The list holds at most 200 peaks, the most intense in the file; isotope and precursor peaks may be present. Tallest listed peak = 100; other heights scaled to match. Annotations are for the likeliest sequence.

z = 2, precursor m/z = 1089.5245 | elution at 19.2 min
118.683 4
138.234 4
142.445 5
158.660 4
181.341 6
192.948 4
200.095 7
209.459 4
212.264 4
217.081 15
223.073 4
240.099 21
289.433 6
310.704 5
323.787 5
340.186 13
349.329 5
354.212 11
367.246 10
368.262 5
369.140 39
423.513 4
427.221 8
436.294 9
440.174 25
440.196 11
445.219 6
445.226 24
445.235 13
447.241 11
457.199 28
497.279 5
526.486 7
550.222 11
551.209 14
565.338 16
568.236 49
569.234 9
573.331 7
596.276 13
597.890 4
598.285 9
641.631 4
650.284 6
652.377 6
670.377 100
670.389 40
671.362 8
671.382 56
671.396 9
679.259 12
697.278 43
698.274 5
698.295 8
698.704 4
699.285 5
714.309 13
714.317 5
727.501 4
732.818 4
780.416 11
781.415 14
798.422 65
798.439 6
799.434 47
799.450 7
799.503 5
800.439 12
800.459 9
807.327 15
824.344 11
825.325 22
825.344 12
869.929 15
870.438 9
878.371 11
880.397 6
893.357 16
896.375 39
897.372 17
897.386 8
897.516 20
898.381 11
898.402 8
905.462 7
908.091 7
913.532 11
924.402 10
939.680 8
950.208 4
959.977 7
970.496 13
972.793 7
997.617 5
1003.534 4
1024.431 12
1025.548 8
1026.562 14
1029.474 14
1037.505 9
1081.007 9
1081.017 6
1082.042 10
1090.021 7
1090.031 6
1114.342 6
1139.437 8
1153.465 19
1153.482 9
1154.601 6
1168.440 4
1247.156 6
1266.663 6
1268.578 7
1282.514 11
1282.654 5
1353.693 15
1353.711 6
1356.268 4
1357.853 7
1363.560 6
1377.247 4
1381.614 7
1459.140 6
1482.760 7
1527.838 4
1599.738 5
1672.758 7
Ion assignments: 445.226 y4, 573.331 y5 +K, 670.377 y6 +P, 798.439 y7 +Q, 897.516 y8 +V, 1025.548 y9 +Q, 1154.601 y10 +E, 1282.654 y11 +Q, 1353.693 y12 +A, 869.929 y15++ +QEQ, 905.462 y16++ +A, 369.140 b3 +[-17.0265]-QEQ, 440.174 b4 +A, 568.236 b5 +Q, 697.278 b6 +E, 825.344 b7 +Q, 896.375 b8 +A, 1024.431 b9 +Q, 1153.482 b10 +E, 217.081 y2-H2O, 427.221 y4-H2O, 652.377 y6-H2O, 780.416 y7-H2O, 781.415 y7-NH3, 223.073 b2-H2O, 550.222 b5-H2O, 551.209 b5-NH3, 679.259 b6-H2O, 807.327 b7-H2O, 878.371 b8-H2O, 1363.560 b12-NH3, 1081.007 precursor-NH3++, 340.186 internal PLE, 354.212 internal QPK, 436.294 internal PKPL, 565.338 internal PKPLE, 569.234 b5 iso1, 671.382 y6 iso1, 870.438 y15++ iso1, 897.372 b8 iso1, 897.386 b8 iso1, 898.381 b8 iso2
Ranking:
* [-17.0265]-QEQAQEQAQEQVQPKPLES (0.99)
Modified residues: cyclisation to pyroglutamate on the N-terminus; Molecular formula: C91H144N26O36; Share of listed intensity explained: 48%; Backbone bonds with an ion: 13 of 18; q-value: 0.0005; Observed mass: 2177.034 Da

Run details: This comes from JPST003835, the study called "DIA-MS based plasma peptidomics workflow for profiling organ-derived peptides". Sample from Mus musculus. Experimental condition: material: plasma; extract: endogenous peptide extract. Protease: none. MS/MS acquired on timsTOF HT.